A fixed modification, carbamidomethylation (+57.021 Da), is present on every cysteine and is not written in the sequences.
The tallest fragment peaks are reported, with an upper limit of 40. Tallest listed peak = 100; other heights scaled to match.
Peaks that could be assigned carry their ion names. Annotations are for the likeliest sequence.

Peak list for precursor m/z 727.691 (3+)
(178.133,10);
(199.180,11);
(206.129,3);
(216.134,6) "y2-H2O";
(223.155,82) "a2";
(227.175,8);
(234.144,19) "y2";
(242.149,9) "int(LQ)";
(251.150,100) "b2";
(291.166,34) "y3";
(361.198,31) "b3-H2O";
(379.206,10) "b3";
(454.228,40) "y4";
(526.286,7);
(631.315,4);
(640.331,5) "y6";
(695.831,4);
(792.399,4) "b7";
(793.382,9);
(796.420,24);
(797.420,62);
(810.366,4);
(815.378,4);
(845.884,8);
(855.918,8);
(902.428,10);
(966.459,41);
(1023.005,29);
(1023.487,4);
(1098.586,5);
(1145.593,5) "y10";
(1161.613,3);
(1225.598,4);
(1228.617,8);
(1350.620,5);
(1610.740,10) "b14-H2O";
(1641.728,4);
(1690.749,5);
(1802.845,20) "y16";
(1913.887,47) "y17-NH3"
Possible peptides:
1. HLQLANDEDRFTTSVYGSK (confidence 0.90)
Modifications: none
Formula: C94H145N27O33
Theoretical neutral mass: 2180.0498 Da
Backbone bonds with an ion: 8 of 18
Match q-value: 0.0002
From protein: Glutamate decarboxylase (SMACR_12755, A0A8S8ZNC3)
Organism: Sordaria macrospora
Measured neutral mass: 2180.051 Da

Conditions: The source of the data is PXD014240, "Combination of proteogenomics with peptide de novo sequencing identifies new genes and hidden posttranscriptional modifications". Taxonomy: Sordaria macrospora. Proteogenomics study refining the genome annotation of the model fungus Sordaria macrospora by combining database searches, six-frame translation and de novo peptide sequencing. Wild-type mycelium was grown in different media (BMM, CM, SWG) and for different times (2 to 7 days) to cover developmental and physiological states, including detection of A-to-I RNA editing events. Conditions of this sample: strain: R19027 (wild type); genotype: wild type; genome: PRJNA391581; material: mycelium; time: 7 days; medium: BMM liquid medium; method: trypsin digestion, pH 8. Digestion protease: trypsin.